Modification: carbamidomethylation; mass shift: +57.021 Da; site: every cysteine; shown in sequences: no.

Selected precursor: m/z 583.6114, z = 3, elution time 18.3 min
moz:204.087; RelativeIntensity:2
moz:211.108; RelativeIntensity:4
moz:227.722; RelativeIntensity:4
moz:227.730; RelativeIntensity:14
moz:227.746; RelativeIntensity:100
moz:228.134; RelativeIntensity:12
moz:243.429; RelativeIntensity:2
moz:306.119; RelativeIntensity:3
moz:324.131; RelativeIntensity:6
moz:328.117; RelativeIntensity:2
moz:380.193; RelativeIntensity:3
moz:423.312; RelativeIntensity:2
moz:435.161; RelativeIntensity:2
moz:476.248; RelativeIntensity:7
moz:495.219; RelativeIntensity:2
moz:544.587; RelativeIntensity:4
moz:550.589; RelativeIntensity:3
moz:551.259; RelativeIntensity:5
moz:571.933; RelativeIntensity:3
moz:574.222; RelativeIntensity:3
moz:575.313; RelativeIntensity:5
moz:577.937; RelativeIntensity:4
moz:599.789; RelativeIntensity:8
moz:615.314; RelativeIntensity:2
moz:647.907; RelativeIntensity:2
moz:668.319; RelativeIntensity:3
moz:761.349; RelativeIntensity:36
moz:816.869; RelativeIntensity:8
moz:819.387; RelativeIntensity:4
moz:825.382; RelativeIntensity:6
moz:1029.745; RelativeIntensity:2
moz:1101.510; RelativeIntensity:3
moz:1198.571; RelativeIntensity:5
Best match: VQGEHPGPQDEVSNQK (confidence 0.99)
Modified residues: none
Calculated monoisotopic mass: 1747.8125 Da
Share of listed intensity explained: 47%
Ion assignments: 761.35 [y14++], 228.13 [b2], 816.87 [y15-NH3++], 599.79 [y11++], 476.25 [y4], 825.38 [y15++], 324.13 [int(GEH)], 1198.57 [y11], 551.26 [b5], 575.31 [y5], 211.11 [b2-NH3], 577.94 [prec-NH3+++], 819.39 [y7], 550.59 [y15+++], 668.32 [y12++], 1101.51 [y10], 306.12 [int(GEH-H2O)], 380.19 [int(PGPQ)], 495.22 [int(PGPQD)]

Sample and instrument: Digestion protease: trypsin. Fragmented using HCD.